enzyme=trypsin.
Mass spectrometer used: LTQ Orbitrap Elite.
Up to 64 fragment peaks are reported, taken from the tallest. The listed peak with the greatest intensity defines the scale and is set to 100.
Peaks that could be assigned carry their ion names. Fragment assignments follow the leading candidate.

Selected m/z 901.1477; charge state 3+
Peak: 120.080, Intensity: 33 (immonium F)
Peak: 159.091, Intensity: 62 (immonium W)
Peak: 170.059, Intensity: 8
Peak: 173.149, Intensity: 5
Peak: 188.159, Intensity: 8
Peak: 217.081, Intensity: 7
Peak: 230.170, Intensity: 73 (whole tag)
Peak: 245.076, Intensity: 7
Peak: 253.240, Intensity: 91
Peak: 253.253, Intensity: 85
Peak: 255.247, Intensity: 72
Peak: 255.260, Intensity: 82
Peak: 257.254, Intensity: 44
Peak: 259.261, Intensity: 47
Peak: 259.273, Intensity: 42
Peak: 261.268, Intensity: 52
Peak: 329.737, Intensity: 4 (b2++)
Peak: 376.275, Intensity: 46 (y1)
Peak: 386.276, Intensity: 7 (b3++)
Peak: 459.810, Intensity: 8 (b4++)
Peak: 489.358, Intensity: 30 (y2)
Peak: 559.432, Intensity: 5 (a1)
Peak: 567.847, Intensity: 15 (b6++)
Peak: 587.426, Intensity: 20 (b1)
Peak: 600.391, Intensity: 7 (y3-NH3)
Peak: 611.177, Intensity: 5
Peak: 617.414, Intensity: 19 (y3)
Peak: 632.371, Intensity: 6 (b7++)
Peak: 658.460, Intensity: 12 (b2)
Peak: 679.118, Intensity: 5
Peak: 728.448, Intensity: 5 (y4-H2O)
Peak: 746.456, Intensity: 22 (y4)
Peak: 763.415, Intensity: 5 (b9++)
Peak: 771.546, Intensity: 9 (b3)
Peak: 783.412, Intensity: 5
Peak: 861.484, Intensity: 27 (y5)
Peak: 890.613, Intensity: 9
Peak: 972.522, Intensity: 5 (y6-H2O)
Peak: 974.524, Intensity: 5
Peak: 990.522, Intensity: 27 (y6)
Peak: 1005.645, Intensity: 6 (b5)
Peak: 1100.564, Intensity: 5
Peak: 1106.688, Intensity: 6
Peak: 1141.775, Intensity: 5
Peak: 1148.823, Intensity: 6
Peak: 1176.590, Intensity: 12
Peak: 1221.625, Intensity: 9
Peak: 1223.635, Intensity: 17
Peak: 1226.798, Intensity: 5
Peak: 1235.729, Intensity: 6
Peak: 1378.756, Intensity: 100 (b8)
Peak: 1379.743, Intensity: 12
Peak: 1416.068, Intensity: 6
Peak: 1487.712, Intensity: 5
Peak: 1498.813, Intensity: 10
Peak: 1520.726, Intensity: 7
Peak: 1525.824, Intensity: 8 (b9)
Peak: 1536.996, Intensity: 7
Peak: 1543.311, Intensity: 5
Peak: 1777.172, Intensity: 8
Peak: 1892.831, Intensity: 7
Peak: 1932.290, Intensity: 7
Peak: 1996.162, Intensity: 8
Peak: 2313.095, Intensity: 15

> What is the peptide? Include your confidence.
[+229.1629]-K[+229.1629]ALFSEEDFWEDEQLK[+229.1629] (99%)

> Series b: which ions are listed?
b1, b2, b3, b4, b5, b6, b7, b8 and b9.